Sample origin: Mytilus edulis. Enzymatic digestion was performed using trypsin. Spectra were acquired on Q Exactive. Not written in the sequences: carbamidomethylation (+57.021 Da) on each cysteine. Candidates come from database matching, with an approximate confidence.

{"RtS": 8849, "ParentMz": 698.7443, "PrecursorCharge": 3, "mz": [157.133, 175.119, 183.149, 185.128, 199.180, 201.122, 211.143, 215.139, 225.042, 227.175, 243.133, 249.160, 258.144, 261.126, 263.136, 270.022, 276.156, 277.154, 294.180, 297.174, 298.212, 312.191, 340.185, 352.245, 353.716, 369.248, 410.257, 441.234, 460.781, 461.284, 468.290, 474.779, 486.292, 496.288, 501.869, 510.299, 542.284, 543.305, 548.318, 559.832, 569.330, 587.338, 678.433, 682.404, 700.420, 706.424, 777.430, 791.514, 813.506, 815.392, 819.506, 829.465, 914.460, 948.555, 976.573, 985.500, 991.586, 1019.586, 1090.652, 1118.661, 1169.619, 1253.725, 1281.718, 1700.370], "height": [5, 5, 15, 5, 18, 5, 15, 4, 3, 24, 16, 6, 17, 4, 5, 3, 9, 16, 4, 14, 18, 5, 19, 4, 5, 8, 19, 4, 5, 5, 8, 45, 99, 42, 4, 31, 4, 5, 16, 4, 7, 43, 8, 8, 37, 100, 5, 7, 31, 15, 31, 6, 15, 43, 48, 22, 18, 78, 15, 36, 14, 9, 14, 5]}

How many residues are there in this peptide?
Peptide length = 18 residues.

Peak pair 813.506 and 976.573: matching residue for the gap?
The peaks are 163.067 apart, matching tyrosine (Y) with residue mass 163.063.

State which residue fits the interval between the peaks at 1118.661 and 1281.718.
A gap of 163.057 fits tyrosine (Y), residue mass 163.063.

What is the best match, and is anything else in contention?
REPLPLLEAVYLLTPIEK, confident, 99%

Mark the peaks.
* 183.15 = internal-PL-CO
* 199.18 = internal-LL-CO
* 211.14 = internal-PL
* 215.14 = internal-LT
* 227.18 = internal-LL
* 243.13 = internal-LE
* 249.16 = internal-YL-CO
* 258.14 = y_2-H2O
* 276.16 = y_2
* 277.15 = internal-YL
* 294.18 = internal-LTP-H2O
* 297.17 = b_5++
* 312.19 = internal-LTP
* 340.19 = internal-EPL
* 353.72 = b_6++
* 410.26 = b_7++
* 441.23 = internal-TPIE
* 468.29 = a_4
* 474.78 = b_8++
* 486.29 = y_4
* 496.29 = b_4
* 510.30 = b_9++
* 559.83 = b_10++
* 569.33 = y_5-H2O
* 587.34 = y_5
* 678.43 = a_6
* 700.42 = y_6
* 706.42 = b_6
* 791.51 = a_7
* 813.51 = y_7
* 819.51 = b_7
* 948.56 = b_8
* 976.57 = y_8
* 991.59 = a_9
* 1019.59 = b_9
* 1118.66 = b_10
* 1253.73 = a_11
* 1281.72 = b_11

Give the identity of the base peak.
For m/z 706.424, the assignment is b_6: the first 6 residues (REPLPL), charge 1+.